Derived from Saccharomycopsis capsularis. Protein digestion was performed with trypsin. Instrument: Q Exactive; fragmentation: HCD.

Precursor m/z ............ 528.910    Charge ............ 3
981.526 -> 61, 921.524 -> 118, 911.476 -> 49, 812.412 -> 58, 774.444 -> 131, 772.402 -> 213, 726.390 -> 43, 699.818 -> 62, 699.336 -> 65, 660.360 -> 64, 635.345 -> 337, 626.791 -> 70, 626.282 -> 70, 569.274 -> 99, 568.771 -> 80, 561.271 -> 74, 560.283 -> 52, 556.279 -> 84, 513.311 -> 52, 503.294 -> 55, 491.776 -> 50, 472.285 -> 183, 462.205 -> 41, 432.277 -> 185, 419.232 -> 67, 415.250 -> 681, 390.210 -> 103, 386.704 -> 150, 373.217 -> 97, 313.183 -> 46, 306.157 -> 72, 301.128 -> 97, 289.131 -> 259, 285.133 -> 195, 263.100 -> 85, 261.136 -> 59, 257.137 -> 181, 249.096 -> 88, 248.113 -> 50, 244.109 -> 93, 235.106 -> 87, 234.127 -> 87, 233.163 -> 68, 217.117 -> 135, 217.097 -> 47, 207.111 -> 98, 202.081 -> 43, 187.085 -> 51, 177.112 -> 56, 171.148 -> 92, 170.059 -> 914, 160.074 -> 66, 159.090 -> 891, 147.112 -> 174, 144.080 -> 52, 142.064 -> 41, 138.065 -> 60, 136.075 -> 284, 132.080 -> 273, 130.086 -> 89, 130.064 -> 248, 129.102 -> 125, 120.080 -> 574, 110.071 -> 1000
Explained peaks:
mz,ion
217.12,y2
373.22,y3
472.29,y4
635.35,y5
772.40,y6
386.70,y6 2+
568.77,y9 2+
626.28,y10 2+
699.82,y11 2+
306.16,a2
202.08,int. SN
235.11,int. FD-CO
263.10,int. FD
301.13,int. YH
110.07,Imm-H
120.08,Imm-F
136.08,Imm-Y
159.09,Imm-W
569.27,y9 2+ iso1
Suggested sequence: WFDSNYHYVRPT
Probability correct: 99%
Other candidates: none close
Modifications: none
Formula: C75H97N19O20
Intensity explained: 45%
Peptide ends: one end was not made by the enzyme
Residues whose order the peaks leave open: S4-Y6, P11-T12